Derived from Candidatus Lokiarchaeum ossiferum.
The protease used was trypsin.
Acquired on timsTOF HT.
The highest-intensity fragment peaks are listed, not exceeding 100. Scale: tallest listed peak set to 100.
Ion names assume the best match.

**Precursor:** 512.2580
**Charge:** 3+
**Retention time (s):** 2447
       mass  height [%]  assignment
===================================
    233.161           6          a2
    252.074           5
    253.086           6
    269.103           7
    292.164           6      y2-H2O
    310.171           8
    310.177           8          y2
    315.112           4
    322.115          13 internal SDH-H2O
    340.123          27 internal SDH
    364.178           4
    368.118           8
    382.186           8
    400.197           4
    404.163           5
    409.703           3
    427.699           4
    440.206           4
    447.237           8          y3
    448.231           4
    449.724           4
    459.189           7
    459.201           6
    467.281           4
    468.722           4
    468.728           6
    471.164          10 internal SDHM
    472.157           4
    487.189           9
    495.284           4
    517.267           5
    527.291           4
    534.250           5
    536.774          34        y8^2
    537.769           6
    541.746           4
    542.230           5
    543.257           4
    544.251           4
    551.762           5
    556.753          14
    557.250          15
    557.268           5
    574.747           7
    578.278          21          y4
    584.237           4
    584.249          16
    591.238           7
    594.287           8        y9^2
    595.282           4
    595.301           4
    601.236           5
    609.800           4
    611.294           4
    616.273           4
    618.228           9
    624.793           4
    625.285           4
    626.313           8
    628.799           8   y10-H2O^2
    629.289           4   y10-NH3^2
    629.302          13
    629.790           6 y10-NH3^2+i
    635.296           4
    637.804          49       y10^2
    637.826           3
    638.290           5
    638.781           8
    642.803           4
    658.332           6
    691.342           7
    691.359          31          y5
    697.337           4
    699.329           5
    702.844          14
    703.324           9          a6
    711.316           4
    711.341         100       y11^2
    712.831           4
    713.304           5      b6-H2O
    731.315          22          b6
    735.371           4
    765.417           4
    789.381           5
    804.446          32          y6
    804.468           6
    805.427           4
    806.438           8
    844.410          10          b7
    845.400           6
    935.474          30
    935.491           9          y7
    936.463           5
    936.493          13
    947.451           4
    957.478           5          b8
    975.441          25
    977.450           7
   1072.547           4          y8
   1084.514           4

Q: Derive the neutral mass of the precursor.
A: By the relation M = (m/z − 1.00728) × 3, M is 1533.752 Da.

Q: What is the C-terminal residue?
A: The residue is lysine (K).

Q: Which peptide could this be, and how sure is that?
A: IFSDHMLIMHYK
Est. probability: 99%

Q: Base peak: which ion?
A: The signal at m/z 711.341 corresponds to y11^2, namely the last 11 residues (FSDHMLIMHYK), charge 2+.

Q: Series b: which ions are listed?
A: b6, b7 and b8.

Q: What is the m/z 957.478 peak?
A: The peak at m/z 957.478 is the ion b8, which here means the first 8 residues (IFSDHMLI), charge 1+.